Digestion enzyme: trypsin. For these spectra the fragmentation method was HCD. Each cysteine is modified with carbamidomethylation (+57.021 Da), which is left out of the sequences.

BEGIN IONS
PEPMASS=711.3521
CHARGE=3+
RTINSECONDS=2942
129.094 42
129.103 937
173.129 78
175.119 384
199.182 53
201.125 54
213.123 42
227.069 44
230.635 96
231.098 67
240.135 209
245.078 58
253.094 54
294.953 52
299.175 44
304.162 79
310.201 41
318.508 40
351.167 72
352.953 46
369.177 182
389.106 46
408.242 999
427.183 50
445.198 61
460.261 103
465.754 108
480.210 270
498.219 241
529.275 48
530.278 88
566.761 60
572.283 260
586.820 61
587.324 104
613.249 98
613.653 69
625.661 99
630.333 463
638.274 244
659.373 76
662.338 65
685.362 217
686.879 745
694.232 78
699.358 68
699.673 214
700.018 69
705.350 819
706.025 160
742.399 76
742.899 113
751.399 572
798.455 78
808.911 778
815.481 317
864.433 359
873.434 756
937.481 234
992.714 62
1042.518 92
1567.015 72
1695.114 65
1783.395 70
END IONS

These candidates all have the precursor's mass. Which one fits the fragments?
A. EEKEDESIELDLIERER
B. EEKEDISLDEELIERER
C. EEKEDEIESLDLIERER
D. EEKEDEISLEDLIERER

Candidate D: EEKEDEISLEDLIERER. Matched b and y ions by option: 13 for A, 10 for B, 13 for C and 15 for D.

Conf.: 99%
Peak annotations: 173.13 internal IS-CO; 175.12 y1; 201.13 internal IS; 227.07 internal ED-H2O; 230.64 y3^2; 231.10 a2; 245.08 internal ED; 304.16 y2; 369.18 b3-H2O; 408.24 y6^2; 460.26 y3; 465.75 y7^2; 498.22 b4-H2O; 530.28 y8^2; 572.28 y4-NH3; 586.82 y9^2; 613.25 b5-H2O; 630.33 y10^2; 685.36 y5-NH3; 686.88 y11^2; 705.35 prec-H2O^3; 742.40 y12-H2O^2; 742.90 y12-H2O^2+i; 751.40 y12^2; 798.46 y6-NH3; 808.91 y13^2; 815.48 y6; 864.43 y14-H2O^2; 873.43 y14^2; 937.48 y15^2; 1042.52 y8-NH3